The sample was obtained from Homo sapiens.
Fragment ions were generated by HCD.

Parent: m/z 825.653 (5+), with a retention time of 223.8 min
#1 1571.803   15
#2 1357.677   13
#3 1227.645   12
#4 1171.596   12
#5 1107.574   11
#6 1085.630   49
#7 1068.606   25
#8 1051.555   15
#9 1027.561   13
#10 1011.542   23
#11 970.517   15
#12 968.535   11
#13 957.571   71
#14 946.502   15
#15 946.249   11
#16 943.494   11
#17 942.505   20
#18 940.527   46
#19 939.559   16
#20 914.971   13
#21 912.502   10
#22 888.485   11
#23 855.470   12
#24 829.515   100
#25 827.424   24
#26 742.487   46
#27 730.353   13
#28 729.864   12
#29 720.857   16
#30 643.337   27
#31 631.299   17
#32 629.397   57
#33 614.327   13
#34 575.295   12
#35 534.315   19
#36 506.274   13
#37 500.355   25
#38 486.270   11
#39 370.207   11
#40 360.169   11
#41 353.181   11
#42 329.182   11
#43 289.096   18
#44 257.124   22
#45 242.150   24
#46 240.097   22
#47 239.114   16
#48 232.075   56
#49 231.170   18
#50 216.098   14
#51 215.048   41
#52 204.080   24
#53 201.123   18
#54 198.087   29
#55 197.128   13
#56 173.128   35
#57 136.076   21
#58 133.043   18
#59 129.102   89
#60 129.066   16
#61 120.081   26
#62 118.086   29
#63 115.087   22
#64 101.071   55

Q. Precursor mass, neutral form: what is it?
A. Evaluating 5 × (m/z − 1.00728) gives 4123.229 Da.

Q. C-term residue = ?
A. V, that is, valine.

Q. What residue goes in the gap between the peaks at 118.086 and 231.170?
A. The gap amounts to 113.084; the matching residue is leucine or isoleucine (L/I) at residue mass 113.084.

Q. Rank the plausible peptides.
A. {"AC(+57.02)GVSRPVIAC(+57.02)SVTIKEGSQLKQQIQSIQQSIERLLV": 0.99}

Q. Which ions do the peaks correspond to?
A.
mz,ion
118.086,y1+ +V
231.170,y2+ +L
500.355,y4+ +RL
629.397,y5+ +E
742.487,y6+ +I
829.515,y7+ +S
957.571,y8+ +Q
1085.630,y9+ +Q
232.075,b2+ +AC(+57.02)
289.096,b3+ +G
631.299,b6+ +VSR
827.424,b8+ +PV
1011.542,b10+ +IA
506.274,b10++
1357.677,b13+ +C(+57.02)SV
729.864,b14++ +T
1571.803,b15+ +I
914.971,b17++ +KE
943.494,b18++ +G
1107.574,b21++ +SQL
939.559,y8-H2O+
1068.606,y9-NH3+
534.315,y9-H2O++
720.857,b14-H2O++
204.080,a2+
173.128,VT-CO internal
197.128,PV internal
198.087,SQ-H2O internal
201.123,VT internal
216.098,SQ internal
242.150,QL internal
257.124,QQ internal
329.182,SQL internal
370.207,QQI internal
486.270,SIER internal
101.071,Q immonium
133.043,C(cam) immonium

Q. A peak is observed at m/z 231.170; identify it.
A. m/z 231.170 is assigned as y2+, that is, the last 2 residues (LV), charge 1+.

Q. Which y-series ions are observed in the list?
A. y1, y2, y4, y5, y6, y7, y8 and y9.

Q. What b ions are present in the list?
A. b2, b3, b6, b8, b10, b13, b14, b15, b17, b18 and b21.